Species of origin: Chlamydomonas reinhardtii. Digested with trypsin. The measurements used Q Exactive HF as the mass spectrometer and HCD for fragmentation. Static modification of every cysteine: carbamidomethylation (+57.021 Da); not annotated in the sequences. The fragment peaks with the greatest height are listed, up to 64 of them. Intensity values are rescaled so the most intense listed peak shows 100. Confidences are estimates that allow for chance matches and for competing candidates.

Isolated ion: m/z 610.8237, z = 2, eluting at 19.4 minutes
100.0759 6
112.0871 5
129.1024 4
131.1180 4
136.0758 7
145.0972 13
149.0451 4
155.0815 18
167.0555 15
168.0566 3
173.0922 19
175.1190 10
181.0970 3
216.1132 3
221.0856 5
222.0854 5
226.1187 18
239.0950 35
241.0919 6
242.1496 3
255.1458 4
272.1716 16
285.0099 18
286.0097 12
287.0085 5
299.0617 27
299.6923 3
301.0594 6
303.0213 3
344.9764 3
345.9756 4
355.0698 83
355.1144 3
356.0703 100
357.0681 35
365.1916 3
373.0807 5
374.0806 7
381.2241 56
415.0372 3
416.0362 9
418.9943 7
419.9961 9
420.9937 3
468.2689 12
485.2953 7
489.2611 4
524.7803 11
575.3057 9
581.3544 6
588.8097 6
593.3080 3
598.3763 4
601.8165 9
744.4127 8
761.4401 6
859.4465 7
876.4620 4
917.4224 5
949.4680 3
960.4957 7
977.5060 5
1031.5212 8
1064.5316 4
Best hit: ATATDYLGRPR
Reliability: almost certain
Calculated mass: 1219.6309 Da; Share of listed intensity explained: 38%; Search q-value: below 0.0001; Protein: EFHB C-terminal EF-hand domain-containing protein (CHLRE_18g749947v5, A0A2K3CNK8); Position in protein: 236-246; Taxon: Chlamydomonas reinhardtii; Precursor neutral mass: 1219.633 Da
Fragment assignments: R-NH3 immonium at 112.0871, Y immonium at 136.0758, a2 at 145.0972, b2-H2O at 155.0815, b2 at 173.0922, y1 at 175.1190, b3-H2O at 226.1187, y2-NH3 at 255.1458, y2 at 272.1716, y5++ at 299.6923, y6++ at 381.2241, y4-NH3 at 468.2689, y4 at 485.2953, y8++ at 489.2611, y9++ at 524.7803, y10++ at 575.3057, y5-NH3 at 581.3544, y5 at 598.3763, prec-H2O++ at 601.8165, y6-NH3 at 744.4127, y6 at 761.4401, y7-NH3 at 859.4465, y7 at 876.4620, b9 at 949.4680, y8-NH3 at 960.4957, y8 at 977.5060, y9-NH3 at 1031.5212